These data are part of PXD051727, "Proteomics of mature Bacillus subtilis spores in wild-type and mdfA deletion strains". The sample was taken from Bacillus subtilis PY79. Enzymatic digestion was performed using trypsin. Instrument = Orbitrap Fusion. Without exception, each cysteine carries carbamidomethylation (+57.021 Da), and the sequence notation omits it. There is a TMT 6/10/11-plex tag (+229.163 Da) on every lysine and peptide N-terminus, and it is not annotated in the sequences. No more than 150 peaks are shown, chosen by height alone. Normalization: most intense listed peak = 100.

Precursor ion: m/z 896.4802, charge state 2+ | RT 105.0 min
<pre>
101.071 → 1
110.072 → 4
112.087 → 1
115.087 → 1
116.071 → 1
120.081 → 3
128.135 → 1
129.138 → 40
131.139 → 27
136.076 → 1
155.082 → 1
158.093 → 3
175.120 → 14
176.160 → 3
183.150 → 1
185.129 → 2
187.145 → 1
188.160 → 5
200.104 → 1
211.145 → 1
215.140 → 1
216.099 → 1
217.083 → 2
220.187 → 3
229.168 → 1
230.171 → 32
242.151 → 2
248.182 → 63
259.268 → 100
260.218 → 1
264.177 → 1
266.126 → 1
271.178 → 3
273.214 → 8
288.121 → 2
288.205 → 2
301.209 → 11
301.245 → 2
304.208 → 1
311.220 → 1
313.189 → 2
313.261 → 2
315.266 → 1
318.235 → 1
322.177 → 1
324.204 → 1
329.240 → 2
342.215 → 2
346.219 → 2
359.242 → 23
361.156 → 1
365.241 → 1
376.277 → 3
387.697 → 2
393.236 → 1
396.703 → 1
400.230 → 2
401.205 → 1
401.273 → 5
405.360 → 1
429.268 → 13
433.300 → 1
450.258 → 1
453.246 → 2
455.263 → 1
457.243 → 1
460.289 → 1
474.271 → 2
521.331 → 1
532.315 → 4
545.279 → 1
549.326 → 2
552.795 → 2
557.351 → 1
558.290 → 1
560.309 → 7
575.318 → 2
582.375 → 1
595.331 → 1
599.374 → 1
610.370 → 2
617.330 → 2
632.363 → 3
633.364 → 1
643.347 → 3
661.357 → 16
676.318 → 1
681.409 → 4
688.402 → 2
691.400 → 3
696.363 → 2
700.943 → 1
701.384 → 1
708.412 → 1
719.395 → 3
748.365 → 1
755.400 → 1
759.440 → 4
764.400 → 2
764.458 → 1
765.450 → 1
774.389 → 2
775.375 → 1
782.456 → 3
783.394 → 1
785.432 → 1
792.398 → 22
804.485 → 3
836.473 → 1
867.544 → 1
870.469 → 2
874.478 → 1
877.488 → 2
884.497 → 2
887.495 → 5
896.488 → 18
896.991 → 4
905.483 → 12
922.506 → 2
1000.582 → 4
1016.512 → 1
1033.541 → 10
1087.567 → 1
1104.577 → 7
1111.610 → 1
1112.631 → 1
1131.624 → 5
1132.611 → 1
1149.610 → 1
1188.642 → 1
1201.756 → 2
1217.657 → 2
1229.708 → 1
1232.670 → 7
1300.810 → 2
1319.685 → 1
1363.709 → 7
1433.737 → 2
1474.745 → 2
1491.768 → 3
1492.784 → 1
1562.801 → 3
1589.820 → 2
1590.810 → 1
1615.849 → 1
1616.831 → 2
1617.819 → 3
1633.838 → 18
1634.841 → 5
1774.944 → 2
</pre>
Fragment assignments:
175.120: y1
288.205: y2
359.242: y3
474.271: y4
575.318: y5
688.402: y6
759.440: y7
887.495: y8
1000.582: y9
1131.624: y10
1232.670: y11
1363.709: y12
1491.768: y13
301.209: b1
429.268: b2
560.309: b3
661.357: b4
792.398: b5
905.483: b6
1033.541: b7
1104.577: b8
1217.657: b9
1433.737: b11
158.093: y1-NH3
271.178: y2-NH3
342.215: y3-NH3
457.243: y4-NH3
558.290: y5-NH3
870.469: y8-NH3
1474.745: y13-NH3
643.347: b4-H2O
774.389: b5-H2O
775.375: b5-NH3
1016.512: b7-NH3
273.214: a1
401.273: a2
532.315: a3
633.364: a4
764.400: a5
877.488: a6
896.488: prec 2+
288.121: internal TDA
313.189: internal IQA
361.156: internal QMT
401.205: internal AITD
101.071: imm(Q)
112.087: imm(R-NH3)
230.171: intact tag
128.135: tag reporter
129.138: tag reporter
131.139: tag reporter
896.991: prec 2+ 13C
1492.784: y13 13C
ID: AQMTMIQAITDALR (confidence 0.90)
Formula: C73[13C]4H135N20[15N]O23S2
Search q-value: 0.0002